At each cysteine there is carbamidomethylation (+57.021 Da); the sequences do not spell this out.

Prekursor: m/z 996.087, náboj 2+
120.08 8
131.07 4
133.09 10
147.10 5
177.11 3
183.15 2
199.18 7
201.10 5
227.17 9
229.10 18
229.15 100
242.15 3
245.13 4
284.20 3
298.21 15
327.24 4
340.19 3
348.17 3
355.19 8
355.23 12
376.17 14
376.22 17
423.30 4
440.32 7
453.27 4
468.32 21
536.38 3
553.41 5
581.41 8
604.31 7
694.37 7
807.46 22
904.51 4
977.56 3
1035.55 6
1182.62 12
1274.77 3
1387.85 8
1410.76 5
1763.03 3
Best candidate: LIALGLPEKPLELPMFPL (confidence 90%)
Chemical formula: C97H159N19O23S | Share of listed intensity explained: 78% | Bonds covered: 8 of 17 | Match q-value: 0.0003 | Neutral mass: 1990.159 Da | Peptide ends: one end was not made by the enzyme | Residues the ladder does not order: L4-G5, P7-E12, P14-M15, P17-L18
Peak identities: {"229.15": "y2", "376.22": "y3", "604.31": "y5", "1410.76": "y12", "227.17": "b2", "298.21": "b3", "468.32": "b5", "581.41": "b6", "1274.77": "b12", "1387.85": "b13", "199.18": "a2", "440.32": "a5", "553.41": "a6", "201.10": "int PM-CO", "229.10": "int PM", "242.15": "int ALG", "245.13": "int FP", "284.20": "int LGL", "340.19": "int LPE", "355.19": "int PEK", "355.23": "int IALG", "376.17": "int PMF", "453.27": "int PLEL", "694.37": "int PEKPLE", "120.08": "imm. F"}

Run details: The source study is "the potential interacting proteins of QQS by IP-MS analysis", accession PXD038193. organism=Arabidopsis thaliana. Sample conditions: material: anthers; time: flower stage 12-15; genotype: wild type; extract: anti-FLAG immunoprecipitation. The digest was prepared with trypsin. The mass spectrometer used was LTQ, with HCD as the fragmentation method.